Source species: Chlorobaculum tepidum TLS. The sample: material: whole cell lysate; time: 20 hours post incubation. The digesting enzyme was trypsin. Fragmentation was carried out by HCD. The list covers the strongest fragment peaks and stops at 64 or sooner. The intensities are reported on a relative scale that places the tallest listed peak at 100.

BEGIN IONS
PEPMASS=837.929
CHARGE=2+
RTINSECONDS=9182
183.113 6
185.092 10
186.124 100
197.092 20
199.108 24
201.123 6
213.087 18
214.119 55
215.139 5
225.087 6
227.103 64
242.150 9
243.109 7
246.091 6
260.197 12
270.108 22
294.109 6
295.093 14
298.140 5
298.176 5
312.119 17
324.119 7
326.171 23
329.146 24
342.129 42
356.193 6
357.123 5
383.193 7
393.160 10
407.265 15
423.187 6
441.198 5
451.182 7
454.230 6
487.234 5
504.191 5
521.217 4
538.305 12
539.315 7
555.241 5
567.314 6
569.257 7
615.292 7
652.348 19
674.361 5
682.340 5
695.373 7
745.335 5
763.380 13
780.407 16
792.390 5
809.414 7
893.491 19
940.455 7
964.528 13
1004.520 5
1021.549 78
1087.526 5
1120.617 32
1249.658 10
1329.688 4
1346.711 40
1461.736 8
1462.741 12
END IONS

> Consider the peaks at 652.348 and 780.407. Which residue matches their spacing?
The separation is 128.059, consistent with glutamine (Q) at residue mass 128.059.

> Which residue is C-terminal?
K (lysine).

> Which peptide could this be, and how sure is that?
NVDPEVGALQNMFLK (high)

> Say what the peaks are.
y2	260.197
y3	407.265
y4	538.305
y5	652.348
y6	780.407
y7	893.491
y8	964.528
y9	1021.549
y10	1120.617
y11	1249.658
y12	1346.711
y13	1461.736
b2	214.119
b3	329.146
b5	555.241
y6-NH3	763.380
y9-NH3	1004.520
y12-NH3	1329.688
b2-NH3	197.092
b3-NH3	312.119
a2	186.124
DP-CO internal	185.092
PE-CO internal	199.108
DP internal	213.087
PE internal	227.103
LQ internal	242.150
QN internal	243.109
NM internal	246.091
DPE-H2O internal	324.119
PEV internal	326.171
DPE internal	342.129
LQN internal	356.193
PEVG internal	383.193
NMF internal	393.160
VDPE internal	441.198
PEVGA internal	454.230
LQNM internal	487.234
QNMF internal	521.217
PEVGAL internal	567.314
y13 13C	1462.741